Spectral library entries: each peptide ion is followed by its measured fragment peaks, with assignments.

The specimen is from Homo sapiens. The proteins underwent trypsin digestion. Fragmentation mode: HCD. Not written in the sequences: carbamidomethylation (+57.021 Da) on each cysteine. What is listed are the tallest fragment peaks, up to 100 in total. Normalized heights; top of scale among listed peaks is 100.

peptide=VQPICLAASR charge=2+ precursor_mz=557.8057
mz 101.07 intens 2 (Imm-Q)
mz 102.06 intens 3
mz 110.07 intens 12
mz 115.09 intens 2
mz 116.07 intens 4
mz 117.10 intens 30
mz 120.08 intens 4
mz 129.10 intens 37
mz 130.09 intens 11
mz 133.04 intens 6 (Imm-C(cam))
mz 136.08 intens 4
mz 143.08 intens 3
mz 147.11 intens 9
mz 152.07 intens 4
mz 155.12 intens 2
mz 157.13 intens 2
mz 158.09 intens 3 (y1-17)
mz 161.09 intens 4
mz 167.09 intens 2
mz 173.13 intens 13
mz 175.12 intens 12 (y1)
mz 179.09 intens 2
mz 183.08 intens 5
mz 183.11 intens 4
mz 183.15 intens 42
mz 194.08 intens 14
mz 195.09 intens 3
mz 197.10 intens 3
mz 199.11 intens 7
mz 199.18 intens 2
mz 200.10 intens 3
mz 200.14 intens 3 (a2)
mz 201.12 intens 4
mz 207.09 intens 2
mz 208.07 intens 4
mz 208.11 intens 3
mz 209.09 intens 2
mz 211.11 intens 19 (b2-17)
mz 211.14 intens 16
mz 213.09 intens 2
mz 225.10 intens 22
mz 226.12 intens 3
mz 227.10 intens 7
mz 228.13 intens 18 (b2)
mz 240.13 intens 3
mz 244.13 intens 2
mz 245.12 intens 3 (y2-17)
mz 246.13 intens 8
mz 258.14 intens 6
mz 262.15 intens 3 (y2)
mz 274.12 intens 7
mz 276.07 intens 2
mz 276.16 intens 2
mz 280.17 intens 3
mz 294.12 intens 2
mz 297.16 intens 2
mz 315.17 intens 5
mz 316.17 intens 2
mz 324.23 intens 2
mz 333.19 intens 5 (y3)
mz 343.18 intens 2
mz 345.16 intens 11 (int(CLA))
mz 371.18 intens 16 (int(PIC))
mz 385.13 intens 8
mz 387.20 intens 2 (y4-17)
mz 389.24 intens 4
mz 393.25 intens 2
mz 404.23 intens 14 (y4)
mz 407.20 intens 2
mz 416.20 intens 3 (int(CLAA))
mz 444.25 intens 5 (y8(2+))
mz 453.12 intens 2
mz 484.26 intens 6 (int(PICL))
mz 498.22 intens 6
mz 499.27 intens 2 (y9-18(2+))
mz 517.31 intens 14 (y5)
mz 527.30 intens 2
mz 553.76 intens 7
mz 555.30 intens 4 (int(PICLA))
mz 569.25 intens 2
mz 599.38 intens 5
mz 602.76 intens 2
mz 611.27 intens 2
mz 620.27 intens 2
mz 626.34 intens 2 (int(PICLAA))
mz 654.78 intens 3
mz 660.31 intens 4 (y6-17)
mz 675.32 intens 2
mz 677.34 intens 57 (y6)
mz 698.29 intens 3
mz 699.30 intens 4
mz 790.42 intens 16 (y7)
mz 796.47 intens 3
mz 797.35 intens 3
mz 798.37 intens 2
mz 869.47 intens 5 (y8-18)
mz 870.46 intens 5
mz 887.48 intens 100 (y8)
mz 927.41 intens 2
mz 998.50 intens 3 (y9-17)
Est. probability: 99%

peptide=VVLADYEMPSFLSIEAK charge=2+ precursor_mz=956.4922
mz 136.08 intens 4 (Imm-Y)
mz 147.11 intens 2 (y1)
mz 171.14 intens 1
mz 171.15 intens 27 (a2)
mz 185.13 intens 4 (int(LA))
mz 199.14 intens 54 (b2)
mz 213.16 intens 4 (int(VL))
mz 218.15 intens 7 (y2)
mz 225.16 intens 1
mz 251.10 intens 3 (int(DY-28))
mz 263.14 intens 2
mz 267.21 intens 5
mz 279.10 intens 2 (int(DY))
mz 284.19 intens 4 (int(VLA))
mz 293.11 intens 7 (int(YE))
mz 300.15 intens 22 (int(LAD))
mz 312.19 intens 2
mz 312.23 intens 28 (b3)
mz 314.15 intens 2 (int(PSF-18))
mz 329.18 intens 5 (y3-18)
mz 332.16 intens 1 (int(PSF))
mz 347.19 intens 7 (y3)
mz 350.13 intens 2 (int(ADY))
mz 355.27 intens 2 (a4)
mz 378.16 intens 1
mz 383.26 intens 7 (b4)
mz 392.18 intens 2
mz 399.22 intens 7 (int(VLAD))
mz 408.14 intens 7 (int(DYE))
mz 424.15 intens 2 (int(YEM))
mz 435.22 intens 2 (int(SFLS))
mz 445.24 intens 4 (int(PSFL))
mz 449.21 intens 1
mz 452.28 intens 2
mz 460.27 intens 5 (y4)
mz 463.21 intens 1 (int(LADY))
mz 477.23 intens 1
mz 479.18 intens 6 (int(ADYE))
mz 480.28 intens 2 (b5-18)
mz 491.25 intens 2
mz 496.26 intens 2
mz 496.99 intens 2
mz 498.29 intens 9 (b5)
mz 509.99 intens 9
mz 514.26 intens 4
mz 517.26 intens 1
mz 532.28 intens 1 (int(PSFLS))
mz 534.22 intens 1
mz 534.29 intens 2
mz 539.18 intens 2 (int(DYEM))
mz 547.23 intens 1
mz 547.31 intens 18 (y5)
mz 562.28 intens 6
mz 574.25 intens 1
mz 578.24 intens 2
mz 590.31 intens 2
mz 592.26 intens 6
mz 610.21 intens 2
mz 616.34 intens 2
mz 627.35 intens 5
mz 633.35 intens 1
mz 638.24 intens 1
mz 643.35 intens 1 (b6-18)
mz 645.35 intens 2 (int(PSFLSI))
mz 660.39 intens 8 (y6)
mz 661.37 intens 4
mz 662.35 intens 2
mz 677.31 intens 5
mz 690.35 intens 1
mz 691.33 intens 7
mz 705.94 intens 2
mz 709.29 intens 2
mz 723.30 intens 5
mz 724.96 intens 2
mz 772.40 intens 1
mz 774.40 intens 5
mz 790.40 intens 11 (b7)
mz 807.46 intens 4 (y7)
mz 822.37 intens 4
mz 845.43 intens 2
mz 850.39 intens 1
mz 894.49 intens 5 (y8)
mz 905.44 intens 2
mz 907.41 intens 2
mz 907.92 intens 2
mz 908.41 intens 3
mz 921.44 intens 4 (b8)
mz 974.54 intens 2
mz 991.54 intens 100 (y9)
mz 1122.58 intens 37 (y10)
mz 1233.63 intens 2 (y11-18)
mz 1234.61 intens 2 (y11-17)
mz 1237.88 intens 1
mz 1251.63 intens 27 (y11)
mz 1414.69 intens 19 (y12)
mz 1512.70 intens 2 (y13-17)
mz 1529.72 intens 18 (y13)
mz 1600.74 intens 12 (y14)
mz 1601.75 intens 14 (y14 isotope)
mz 1713.83 intens 6 (y15)
Est. probability: 99%

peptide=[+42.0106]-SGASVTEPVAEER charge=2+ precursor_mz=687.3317
mz 127.05 intens 1
mz 129.10 intens 4
mz 141.07 intens 14
mz 141.10 intens 1
mz 159.08 intens 2 (a2)
mz 159.11 intens 6 (int(SV-28))
mz 169.06 intens 43 (b2-18)
mz 169.13 intens 1 (int(PV-28))
mz 175.12 intens 13 (y1)
mz 183.15 intens 2
mz 187.07 intens 6 (b2)
mz 187.11 intens 2 (int(SV))
mz 197.13 intens 1 (int(PV))
mz 198.09 intens 2
mz 201.12 intens 1 (int(VT))
mz 212.10 intens 8
mz 213.09 intens 5 (int(TE-18))
mz 213.99 intens 2
mz 231.10 intens 2 (int(TE))
mz 240.10 intens 28 (b3-18)
mz 241.10 intens 2
mz 241.12 intens 4
mz 250.12 intens 8
mz 252.13 intens 4
mz 255.02 intens 6
mz 256.00 intens 2
mz 258.11 intens 5 (b3)
mz 267.11 intens 2
mz 270.15 intens 6
mz 273.03 intens 4
mz 274.01 intens 2
mz 278.11 intens 2
mz 281.12 intens 2
mz 284.01 intens 14
mz 295.14 intens 7
mz 297.03 intens 2
mz 299.14 intens 6
mz 304.16 intens 19 (y2)
mz 309.12 intens 82
mz 312.15 intens 7
mz 313.03 intens 1
mz 315.04 intens 30
mz 324.12 intens 4
mz 327.13 intens 19 (b4-18)
mz 339.17 intens 1
mz 345.15 intens 5
mz 350.69 intens 2 (y6(2+))
mz 354.16 intens 4
mz 355.16 intens 5
mz 366.18 intens 2
mz 367.17 intens 2
mz 371.19 intens 1
mz 376.17 intens 11
mz 380.19 intens 8
mz 381.18 intens 5
mz 396.19 intens 1
mz 398.21 intens 7
mz 399.19 intens 1
mz 408.19 intens 11
mz 409.20 intens 5
mz 418.20 intens 10
mz 426.20 intens 5 (b5-18)
mz 431.21 intens 6
mz 433.21 intens 1 (y3)
mz 440.22 intens 12
mz 445.77 intens 4
mz 467.23 intens 1
mz 471.99 intens 9
mz 487.22 intens 1 (y4-17)
mz 489.20 intens 2
mz 489.70 intens 1
mz 491.23 intens 2
mz 496.99 intens 12
mz 504.24 intens 8 (y4)
mz 507.97 intens 4
mz 509.24 intens 9
mz 509.99 intens 1
mz 516.18 intens 1
mz 521.00 intens 5
mz 527.25 intens 4 (b6-18)
mz 531.23 intens 2
mz 539.01 intens 2
mz 544.24 intens 4
mz 551.70 intens 2
mz 553.25 intens 3
mz 553.75 intens 4
mz 603.31 intens 2 (y5)
mz 631.34 intens 7
mz 677.30 intens 1
mz 682.35 intens 2 (y6-18)
mz 683.34 intens 6 (y6-17)
mz 700.36 intens 100 (y6)
mz 707.30 intens 4
mz 811.40 intens 7 (y7-18)
mz 829.40 intens 17 (y7)
mz 886.43 intens 1
mz 913.44 intens 1
mz 930.46 intens 80 (y8)
mz 1029.52 intens 19 (y9)
mz 1116.56 intens 8 (y10)
Est. probability: 99%

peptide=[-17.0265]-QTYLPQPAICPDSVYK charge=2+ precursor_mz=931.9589
mz 101.07 intens 11 (Imm-Q)
mz 110.07 intens 8
mz 115.09 intens 25
mz 120.08 intens 21
mz 129.10 intens 16 (y1-18)
mz 130.09 intens 9 (y1-17)
mz 136.08 intens 49 (Imm-Y)
mz 141.10 intens 3
mz 147.11 intens 15 (y1)
mz 155.08 intens 2
mz 157.06 intens 2
mz 157.13 intens 4
mz 169.10 intens 11
mz 169.13 intens 4
mz 173.13 intens 3
mz 175.12 intens 7
mz 183.11 intens 2
mz 183.15 intens 2
mz 198.12 intens 16
mz 199.18 intens 5
mz 201.12 intens 5
mz 205.07 intens 4
mz 211.15 intens 4
mz 212.10 intens 8
mz 218.15 intens 4
mz 223.16 intens 2
mz 226.12 intens 100
mz 226.16 intens 3
mz 228.13 intens 4
mz 233.06 intens 6
mz 244.17 intens 7
mz 246.16 intens 8
mz 249.16 intens 2
mz 251.15 intens 7
mz 282.18 intens 7 (int(PAI))
mz 292.13 intens 6
mz 310.18 intens 9 (y2)
mz 330.15 intens 6
mz 339.20 intens 4 (int(LPQ))
mz 341.22 intens 7
mz 348.16 intens 4 (a3)
mz 358.14 intens 14 (b3-18)
mz 376.15 intens 15 (b3)
mz 394.21 intens 11 (int(PQPA))
mz 396.22 intens 2
mz 398.22 intens 7
mz 442.21 intens 10 (int(PAIC))
mz 461.24 intens 11 (a4)
mz 479.23 intens 6
mz 489.24 intens 15 (b4)
mz 496.28 intens 7 (y4)
mz 507.29 intens 7 (int(PQPAI))
mz 541.21 intens 5
mz 551.33 intens 2
mz 575.29 intens 15 (y10(2+))
mz 579.29 intens 7
mz 630.31 intens 3 (y11-18(2+))
mz 654.29 intens 2 (int(PAICPD))
mz 667.33 intens 5 (int(PQPAIC))
mz 670.31 intens 3
mz 679.83 intens 4
mz 687.85 intens 8 (y12(2+))
mz 688.34 intens 8 (y12(2+) isotope)
mz 708.36 intens 28 (y6)
mz 739.38 intens 5
mz 745.40 intens 2
mz 840.39 intens 7
mz 851.37 intens 2 (y7-17)
mz 868.39 intens 29 (y7)
mz 886.44 intens 4
mz 891.54 intens 11
mz 892.53 intens 6
mz 894.44 intens 4
mz 900.97 intens 2
mz 946.46 intens 5
mz 958.63 intens 2
mz 981.48 intens 13 (y8)
mz 1003.46 intens 4
mz 1016.21 intens 6
mz 1016.56 intens 11
mz 1016.88 intens 5
mz 1052.51 intens 2 (y9)
mz 1053.52 intens 5
mz 1054.55 intens 6
mz 1059.54 intens 5
mz 1063.56 intens 2
mz 1106.91 intens 3
mz 1107.25 intens 7
mz 1107.57 intens 4
mz 1107.92 intens 6
mz 1131.55 intens 4 (y10-18)
mz 1139.51 intens 12
mz 1149.57 intens 85 (y10)
mz 1158.55 intens 4
mz 1172.63 intens 2
mz 1207.58 intens 2
mz 1260.60 intens 4 (y11-17)
mz 1359.74 intens 2
mz 1360.72 intens 2
mz 1374.68 intens 26 (y12)
Est. probability: 99%

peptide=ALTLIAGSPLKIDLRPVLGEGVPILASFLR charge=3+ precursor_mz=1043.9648
mz 101.07 intens 5
mz 102.06 intens 4 (Imm-E)
mz 110.07 intens 8
mz 115.09 intens 4
mz 120.08 intens 21 (Imm-F)
mz 129.10 intens 17
mz 136.08 intens 17
mz 138.05 intens 2
mz 147.11 intens 6
mz 157.13 intens 21 (a2)
mz 159.09 intens 6
mz 169.13 intens 9 (int(PV-28))
mz 175.12 intens 24 (y1)
mz 183.15 intens 10 (int(PL-28))
mz 185.13 intens 32 (b2)
mz 185.16 intens 8 (int(VL-28))
mz 187.14 intens 18 (int(LT-28))
mz 197.13 intens 10 (int(PV))
mz 199.18 intens 9 (int(LI-28))
mz 201.12 intens 11 (int(ID-28))
mz 204.09 intens 4
mz 211.14 intens 10 (int(PL))
mz 212.16 intens 2
mz 213.16 intens 21 (int(VL))
mz 215.14 intens 22 (int(LT))
mz 226.12 intens 4
mz 227.18 intens 8 (int(LI))
mz 228.13 intens 4
mz 229.12 intens 10 (int(ID))
mz 241.15 intens 6
mz 242.15 intens 6 (int(IAG))
mz 253.17 intens 6
mz 254.15 intens 5 (int(GVP))
mz 268.17 intens 58 (b3-18)
mz 270.19 intens 4 (y2-18)
mz 272.17 intens 8
mz 276.13 intens 3
mz 286.18 intens 69 (b3)
mz 300.16 intens 2 (int(LGE))
mz 310.21 intens 9 (int(PVL))
mz 312.23 intens 11
mz 326.24 intens 9
mz 328.19 intens 6
mz 328.22 intens 9 (int(LTL))
mz 339.20 intens 6
mz 339.24 intens 6 (int(PLK))
mz 353.25 intens 9
mz 357.21 intens 4 (int(KID))
mz 371.26 intens 10 (a4)
mz 381.25 intens 46 (b4-18)
mz 399.26 intens 28 (b4)
mz 425.31 intens 4
mz 441.27 intens 3
mz 452.28 intens 9
mz 470.30 intens 5 (int(LKID))
mz 494.33 intens 6 (b5-18)
mz 512.34 intens 6 (b5)
mz 596.34 intens 2
mz 782.44 intens 4
mz 847.45 intens 5
mz 873.84 intens 5
mz 911.53 intens 5
mz 916.56 intens 16 (y8)
mz 917.55 intens 7
mz 919.06 intens 100 (y17(2+))
mz 951.50 intens 7
mz 976.59 intens 7
mz 982.59 intens 2 (y28(3+))
mz 1033.11 intens 6 (y19(2+))
mz 1072.66 intens 8 (y10)
mz 1073.65 intens 6
mz 1097.15 intens 6 (y20(2+))
mz 1134.59 intens 2
mz 1135.58 intens 2
mz 1153.70 intens 3 (y21(2+))
mz 1195.61 intens 2
mz 1202.23 intens 34 (y22(2+))
mz 1245.75 intens 11 (y23(2+))
mz 1246.24 intens 13
mz 1249.61 intens 5
mz 1258.70 intens 4 (y12)
mz 1259.66 intens 5
mz 1265.73 intens 5 (y24-17(2+))
mz 1274.27 intens 46 (y24(2+))
mz 1293.80 intens 8 (b13)
mz 1294.76 intens 5
mz 1301.25 intens 6 (y25-17(2+))
mz 1309.78 intens 60 (y25(2+))
mz 1317.76 intens 2
mz 1358.29 intens 6
mz 1366.32 intens 20 (y26(2+))
mz 1368.29 intens 4
mz 1371.80 intens 5 (y13)
mz 1422.84 intens 4 (y27(2+))
mz 1462.70 intens 4
mz 1473.85 intens 4
mz 1474.38 intens 3
mz 1549.76 intens 5
mz 1567.94 intens 12 (y15)
mz 1569.89 intens 6
Est. probability: 99%